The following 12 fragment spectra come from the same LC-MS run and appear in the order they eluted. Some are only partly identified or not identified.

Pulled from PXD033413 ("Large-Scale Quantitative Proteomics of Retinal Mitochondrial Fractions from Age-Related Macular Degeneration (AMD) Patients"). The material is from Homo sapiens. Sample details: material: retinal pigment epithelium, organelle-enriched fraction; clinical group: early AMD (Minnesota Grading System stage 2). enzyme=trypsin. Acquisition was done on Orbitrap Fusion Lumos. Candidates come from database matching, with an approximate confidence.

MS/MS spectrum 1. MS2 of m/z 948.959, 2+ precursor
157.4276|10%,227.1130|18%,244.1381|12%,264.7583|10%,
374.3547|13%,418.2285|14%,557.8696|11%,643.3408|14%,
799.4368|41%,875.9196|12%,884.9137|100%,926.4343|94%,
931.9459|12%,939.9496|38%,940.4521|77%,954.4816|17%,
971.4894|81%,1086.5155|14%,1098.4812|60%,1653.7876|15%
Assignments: y(4) (418.2285); y(6) +PQ (643.3408); y(7) +R (799.4368); y(9) +GD (971.4894); y(10) +D (1086.5155); y(16) (1653.7876); b(2) +SR (244.1381); b(9) (926.4343); b(11) +GD (1098.4812); b(17)(2+) (875.9196); b(2)-NH3 (227.1130); prec-H2O(2+) (939.9496); prec-NH3(2+) (940.4521)
Match: SRGPQGVEDGDRPQPSSK [strong, 90%]
Precursor neutral mass: 1895.903 Da
Specificity: one end was not made by the enzyme

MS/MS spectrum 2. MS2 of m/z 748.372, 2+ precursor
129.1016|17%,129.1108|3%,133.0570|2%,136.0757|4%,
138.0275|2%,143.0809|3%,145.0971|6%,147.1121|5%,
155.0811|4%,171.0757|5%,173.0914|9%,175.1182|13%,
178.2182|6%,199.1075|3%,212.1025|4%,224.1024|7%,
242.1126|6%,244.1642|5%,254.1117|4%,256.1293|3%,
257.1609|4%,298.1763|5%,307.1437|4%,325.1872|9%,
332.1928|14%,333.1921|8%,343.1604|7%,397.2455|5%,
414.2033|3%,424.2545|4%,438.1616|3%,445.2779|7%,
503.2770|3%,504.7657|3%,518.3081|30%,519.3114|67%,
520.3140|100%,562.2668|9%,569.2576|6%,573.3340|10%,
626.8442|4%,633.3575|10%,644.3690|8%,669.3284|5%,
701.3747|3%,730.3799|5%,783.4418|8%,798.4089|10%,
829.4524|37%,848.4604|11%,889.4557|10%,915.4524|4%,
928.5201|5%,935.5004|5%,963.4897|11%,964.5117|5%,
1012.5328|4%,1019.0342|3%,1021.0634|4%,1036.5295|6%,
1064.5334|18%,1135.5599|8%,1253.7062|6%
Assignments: y(1) +K (147.1121); y(3) +GQ (332.1928); y(4) +I (445.2779); y(6) +GA (573.3340); y(7) +A (644.3690); y(9) +GF (848.4604); y(10) +S[Formyl] (963.4897); y(11) +T (1064.5334); y(12) +A (1135.5599); b(2) +AT (173.0914); y(1)-H2O (129.1016); y(2)-H2O (257.1609); b(2)-H2O (155.0811); b(3)-H2O (242.1126); b(4)-H2O (343.1604); b(5)-H2O (414.2033); a(2) (145.0971)
Match: ATSTATS[Formyl]GFAGAIGQK [moderate, 75%] or ATSTAT[Formyl]SGFAGAIGQK [very weak, 15%]
Precursor neutral mass: 1494.729 Da

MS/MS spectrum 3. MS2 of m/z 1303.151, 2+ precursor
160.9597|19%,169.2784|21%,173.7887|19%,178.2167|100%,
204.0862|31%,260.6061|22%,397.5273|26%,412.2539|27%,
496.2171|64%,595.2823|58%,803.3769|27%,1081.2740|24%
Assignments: y(4) (412.2539); b(4) (496.2171); b(5) +V (595.2823)
Match: TEHQVPSSVSSPDDAMVSPLKPAPK isolated at M+1 [weak, 60%]
Precursor neutral mass: 2604.287 Da (M+1 peak)

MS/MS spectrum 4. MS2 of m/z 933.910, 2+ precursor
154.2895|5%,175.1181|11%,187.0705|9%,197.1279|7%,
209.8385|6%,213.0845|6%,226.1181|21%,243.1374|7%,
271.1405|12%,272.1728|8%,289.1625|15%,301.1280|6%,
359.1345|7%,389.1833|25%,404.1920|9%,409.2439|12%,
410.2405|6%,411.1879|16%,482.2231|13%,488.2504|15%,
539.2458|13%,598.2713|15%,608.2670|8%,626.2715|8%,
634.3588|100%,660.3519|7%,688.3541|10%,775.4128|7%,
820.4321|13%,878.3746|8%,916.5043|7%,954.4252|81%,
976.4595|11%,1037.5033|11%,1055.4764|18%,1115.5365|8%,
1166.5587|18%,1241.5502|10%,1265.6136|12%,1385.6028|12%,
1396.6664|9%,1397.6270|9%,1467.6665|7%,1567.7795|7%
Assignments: y(1) +R (175.1181); y(3) +GG (289.1625); y(4) +D (404.1920); y(6) +GH (598.2713); y(9) +PC[Carbamidomethyl]V (954.4252); y(10) +T (1055.4764); y(11) +W (1241.5502); y(13) +GS (1385.6028); b(2) +EL (243.1374); b(4) +E[Dehydrated]G (411.1879); b(5) +A (482.2231); b(6) +G (539.2458); b(7) +S (626.2715); b(7)-H2O (608.2670)
Match: ELE[Dehydrated]GAGSWTPC[Carbamidomethyl]VGHDGGR [weak, 45%] or ELEGAGS[Dehydrated]WTPC[Carbamidomethyl]VGHDGGR [very weak, 25%] or E[Dehydrated]LEGAGSWTPC[Carbamidomethyl]VGHDGGR [very weak, 10%]
Precursor neutral mass: 1865.805 Da

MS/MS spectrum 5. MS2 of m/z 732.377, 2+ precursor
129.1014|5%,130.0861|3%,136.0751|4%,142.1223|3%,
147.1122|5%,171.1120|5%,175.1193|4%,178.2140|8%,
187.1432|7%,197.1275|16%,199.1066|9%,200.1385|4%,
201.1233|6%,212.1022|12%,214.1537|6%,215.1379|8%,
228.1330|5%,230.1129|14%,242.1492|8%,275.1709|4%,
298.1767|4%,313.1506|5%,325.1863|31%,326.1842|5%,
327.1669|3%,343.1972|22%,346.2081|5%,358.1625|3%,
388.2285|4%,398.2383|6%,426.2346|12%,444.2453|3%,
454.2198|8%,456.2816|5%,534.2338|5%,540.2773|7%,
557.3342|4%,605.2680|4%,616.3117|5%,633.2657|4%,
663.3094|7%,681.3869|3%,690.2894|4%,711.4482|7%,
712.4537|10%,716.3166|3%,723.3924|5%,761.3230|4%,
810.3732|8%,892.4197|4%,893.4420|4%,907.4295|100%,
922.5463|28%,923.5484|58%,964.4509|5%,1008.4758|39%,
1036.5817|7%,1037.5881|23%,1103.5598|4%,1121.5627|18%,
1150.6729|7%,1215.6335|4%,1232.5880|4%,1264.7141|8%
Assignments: y(1) +K (147.1122); y(3) +GA (275.1709); y(4) +A (346.2081); y(7) +N[Ammonia-loss]GY (663.3094); y(8) +F (810.3732); y(9) +P (907.4295); y(9)(2+) (454.2198); y(10) +T (1008.4758); y(11) +L (1121.5627); b(2) +IT (215.1379); b(3) +Q (343.1972); b(4) +L (456.2816); b(5) +T (557.3342); y(1)-H2O (129.1014); y(1)-NH3 (130.0861); y(2)-H2O (200.1385); y(2)-NH3 (201.1233); y(11)-H2O (1103.5598); y(12)-NH3 (1232.5880); y(12)-H2O(2+) (616.3117); b(2)-H2O (197.1275); b(3)-H2O (325.1863); a(2) (187.1432); int. TP-CO (171.1120); int. TP (199.1066); int. TQ-H2O (212.1022); int. QL-CO (214.1537); int. TQ (230.1129); int. QL (242.1492); int. TQLT (444.2453); int. PFN[Ammonia-loss]GYA (633.2657); Imm-Y (136.0751)
Match: ITQLTPFN[Ammonia-loss]GYAGAK [moderate, 70%]
Precursor neutral mass: 1462.739 Da

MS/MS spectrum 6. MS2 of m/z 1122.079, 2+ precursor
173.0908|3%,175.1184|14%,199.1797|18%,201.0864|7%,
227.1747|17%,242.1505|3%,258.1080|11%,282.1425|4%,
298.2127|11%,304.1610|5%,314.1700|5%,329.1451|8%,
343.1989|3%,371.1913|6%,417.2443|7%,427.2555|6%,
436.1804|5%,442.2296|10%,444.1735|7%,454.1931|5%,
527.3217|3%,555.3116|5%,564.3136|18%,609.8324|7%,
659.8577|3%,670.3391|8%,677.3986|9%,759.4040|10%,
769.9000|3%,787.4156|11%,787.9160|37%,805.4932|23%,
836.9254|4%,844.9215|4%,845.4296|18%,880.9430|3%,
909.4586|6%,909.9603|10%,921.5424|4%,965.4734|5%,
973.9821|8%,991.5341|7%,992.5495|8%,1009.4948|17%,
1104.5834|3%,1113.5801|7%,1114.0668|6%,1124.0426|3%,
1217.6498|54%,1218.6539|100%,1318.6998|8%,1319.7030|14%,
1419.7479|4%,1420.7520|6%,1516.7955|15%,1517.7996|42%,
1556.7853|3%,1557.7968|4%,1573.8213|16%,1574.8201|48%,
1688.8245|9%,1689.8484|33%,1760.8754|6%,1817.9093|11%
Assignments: y(1) +R (175.1184); y(2) +E (304.1610); y(3) +L (417.2443); y(4) +F (564.3136); y(5) +I (677.3986); y(6) +K (805.4932); y(10) (1217.6498); y(11) +T (1318.6998); y(11)(2+) (659.8577); y(12) +T (1419.7479); y(13) +P (1516.7955); y(14) +G (1573.8213); y(14)(2+) (787.4156); y(15)(2+) +N[Deamidated] (844.9215); b(2) +II (227.1747); b(3) +A (298.2127); b(4) +E (427.2555); b(6) +GA (555.3116); b(7) +N[Deamidated] (670.3391); y(14)-NH3 (1556.7853); a(2) (199.1797); a(6) (527.3217); prec-NH3(2+) (1113.5801); int. AEG (258.1080); int. IAE (314.1700); int. AEGA (329.1451); int. IAEG (371.1913); y(12) M+1 (1420.7520); y(14)-NH3 M+1 (1557.7968)
Match: IIAEGAN[Deamidated]GPTTPEADKIFLER [moderate, 75%]
Precursor neutral mass: 2242.143 Da

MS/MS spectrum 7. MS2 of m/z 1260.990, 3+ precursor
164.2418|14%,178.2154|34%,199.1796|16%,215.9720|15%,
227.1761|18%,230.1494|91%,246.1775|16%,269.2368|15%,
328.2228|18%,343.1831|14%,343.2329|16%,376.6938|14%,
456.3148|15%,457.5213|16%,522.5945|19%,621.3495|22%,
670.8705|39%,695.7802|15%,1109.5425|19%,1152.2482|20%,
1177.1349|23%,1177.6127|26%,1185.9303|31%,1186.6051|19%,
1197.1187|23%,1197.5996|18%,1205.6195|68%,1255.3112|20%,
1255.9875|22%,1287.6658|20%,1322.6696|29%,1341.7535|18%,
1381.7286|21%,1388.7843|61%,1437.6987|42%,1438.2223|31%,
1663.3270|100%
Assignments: y(12)(2+) (621.3495); y(13)(2+) +V (670.8705); y(22)(2+) (1177.1349); y(23)(2+) +G (1205.6195); y(25)(2+) +AY (1322.6696); y(31)(2+) (1663.3270); b(2) +LI (227.1761); b(3) +T (328.2228); b(4) +K (456.3148); y(23)-NH3(2+) (1197.1187); a(2) (199.1796); prec-NH3(3+) (1255.3112); int. ITK (343.2329)
Match: LITKPQNLNDAYGPPSNFLEIDVSNPQTVGVGR[Methyl]GR [very weak, 30%]
Precursor neutral mass: 3779.948 Da

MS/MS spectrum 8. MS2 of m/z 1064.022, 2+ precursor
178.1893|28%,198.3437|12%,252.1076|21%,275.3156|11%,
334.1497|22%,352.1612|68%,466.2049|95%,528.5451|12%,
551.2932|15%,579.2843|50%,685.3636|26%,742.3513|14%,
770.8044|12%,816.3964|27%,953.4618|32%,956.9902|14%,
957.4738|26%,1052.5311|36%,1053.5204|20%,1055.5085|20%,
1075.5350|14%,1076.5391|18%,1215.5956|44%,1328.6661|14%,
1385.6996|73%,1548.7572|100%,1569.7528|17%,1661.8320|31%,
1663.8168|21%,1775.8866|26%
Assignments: y(7) (685.3636); y(8) +M (816.3964); y(9) +H (953.4618); y(10) +V (1052.5311); y(11) +Y (1215.5956); y(12) +L (1328.6661); y(13) +G (1385.6996); y(14) +Y (1548.7572); y(15) +I (1661.8320); y(16) +N (1775.8866); b(3) +DVH (352.1612); b(4) +N (466.2049); b(5) +I (579.2843); b(6) +Y (742.3513); b(3)-H2O (334.1497); a(5) (551.2932); prec-NH3(2+) (1055.5085); int. HN (252.1076)
Match: DVHNIYGLYVHMATAD[Dehydrated]GLR [moderate, 65%] or DVHNIYGLYVHMAT[Dehydrated]ADGLR [very weak, 25%]
Precursor neutral mass: 2126.029 Da

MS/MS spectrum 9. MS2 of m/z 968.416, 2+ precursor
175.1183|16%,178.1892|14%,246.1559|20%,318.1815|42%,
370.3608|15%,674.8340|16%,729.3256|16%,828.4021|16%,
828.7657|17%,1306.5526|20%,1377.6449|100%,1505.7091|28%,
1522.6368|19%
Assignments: y(1) +R (175.1183); y(2) +A (246.1559); y(7) (729.3256); y(8) +V (828.4021); y(12) (1306.5526); y(14) +SE (1522.6368)
Match: AGVDASESFEDVGHSSDAR [strong, 90%]
Precursor neutral mass: 1934.817 Da
Specificity: one end was not made by the enzyme

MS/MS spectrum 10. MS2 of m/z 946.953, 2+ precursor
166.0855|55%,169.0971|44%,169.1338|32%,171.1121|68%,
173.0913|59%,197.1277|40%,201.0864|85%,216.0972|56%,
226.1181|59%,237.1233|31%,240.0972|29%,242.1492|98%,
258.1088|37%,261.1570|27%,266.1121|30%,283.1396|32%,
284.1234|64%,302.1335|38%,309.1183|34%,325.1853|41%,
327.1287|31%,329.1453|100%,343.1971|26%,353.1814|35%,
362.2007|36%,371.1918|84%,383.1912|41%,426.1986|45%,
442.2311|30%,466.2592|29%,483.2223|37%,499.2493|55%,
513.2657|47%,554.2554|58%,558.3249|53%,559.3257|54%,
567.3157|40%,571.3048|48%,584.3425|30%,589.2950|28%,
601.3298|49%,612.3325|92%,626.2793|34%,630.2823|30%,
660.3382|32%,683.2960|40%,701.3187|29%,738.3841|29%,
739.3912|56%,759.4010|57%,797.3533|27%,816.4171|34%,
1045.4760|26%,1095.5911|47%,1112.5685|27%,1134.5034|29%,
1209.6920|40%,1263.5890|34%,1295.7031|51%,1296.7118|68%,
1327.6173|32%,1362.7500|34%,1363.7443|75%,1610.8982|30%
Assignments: y(1) +F (166.0855); y(2) +A (237.1233); y(11) (1134.5034); b(2) +AV (171.1121); b(3) +A (242.1492); b(4) +E (371.1918); b(5) +Q (499.2493); b(6) +L (612.3325); b(7) +F (759.4010); b(8) +G (816.4171); b(11) +PQA (1112.5685); b(4)-H2O (353.1814); a(4) (343.1971); a(6) (584.3425); int. GPQ (283.1396); int. AEQ (329.1453); int. AEQL (442.2311)
Match: AVAEQLFGPQAQAEN[Deamidated]TAF [strong, 85%] or AVAEQLFGPQAQ[Deamidated]AENTAF [very weak, 15%]
Precursor neutral mass: 1891.891 Da

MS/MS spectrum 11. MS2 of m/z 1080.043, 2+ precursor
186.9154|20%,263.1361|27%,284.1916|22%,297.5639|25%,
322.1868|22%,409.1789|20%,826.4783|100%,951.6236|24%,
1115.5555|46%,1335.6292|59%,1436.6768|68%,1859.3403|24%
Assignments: y(8) (826.4783); y(10) +C[Carbamidomethyl]E (1115.5555); y(12) +GY (1335.6292); y(13) +T (1436.6768); b(2) +YV (263.1361)
Match: YVFSLLTGYC[Carbamidomethyl]EPPTGVSLR [strong, 90%]
Precursor neutral mass: 2158.071 Da
Specificity: one end was not made by the enzyme

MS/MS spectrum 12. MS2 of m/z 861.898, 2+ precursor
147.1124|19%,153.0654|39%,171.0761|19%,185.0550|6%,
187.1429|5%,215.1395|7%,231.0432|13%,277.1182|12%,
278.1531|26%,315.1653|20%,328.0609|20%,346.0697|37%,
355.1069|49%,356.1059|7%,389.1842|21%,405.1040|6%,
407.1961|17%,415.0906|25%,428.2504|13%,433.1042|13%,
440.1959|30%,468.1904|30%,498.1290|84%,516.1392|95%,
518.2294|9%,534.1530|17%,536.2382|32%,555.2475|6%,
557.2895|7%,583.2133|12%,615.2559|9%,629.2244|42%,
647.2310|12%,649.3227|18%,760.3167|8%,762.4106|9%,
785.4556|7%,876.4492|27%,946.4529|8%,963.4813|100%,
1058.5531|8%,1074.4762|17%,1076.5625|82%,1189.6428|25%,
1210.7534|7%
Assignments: y(1) +K (147.1124); y(2) +M (278.1531); y(3) +E (407.1961); y(4) +E (536.2382); y(5) +L (649.3227); y(6) +L (762.4106); y(7) +N (876.4492); y(8) +S (963.4813); y(9) +L (1076.5625); y(10) +L (1189.6428); b(2) +C[Pyro-carbamidomethyl]S (231.0432); b(3) +D (346.0697); b(4) +S (433.1042); b(5) +T (534.1530); b(6) +L (647.2310); b(7) +L (760.3167); b(10) +SNL (1074.4762); y(3)-H2O (389.1842); y(4)-H2O (518.2294); y(8)-NH3 (946.4529); y(9)-H2O (1058.5531); b(3)-H2O (328.0609); b(4)-H2O (415.0906); b(5)-H2O (516.1392); b(6)-H2O (629.2244); a(4) (405.1040); int. TL-CO (187.1429); int. TL (215.1395); int. LSN (315.1653); int. LLSN (428.2504)
Match: C[Pyro-carbamidomethyl]SDSTLLSNLLEEMK [moderate, 75%]
Precursor neutral mass: 1721.781 Da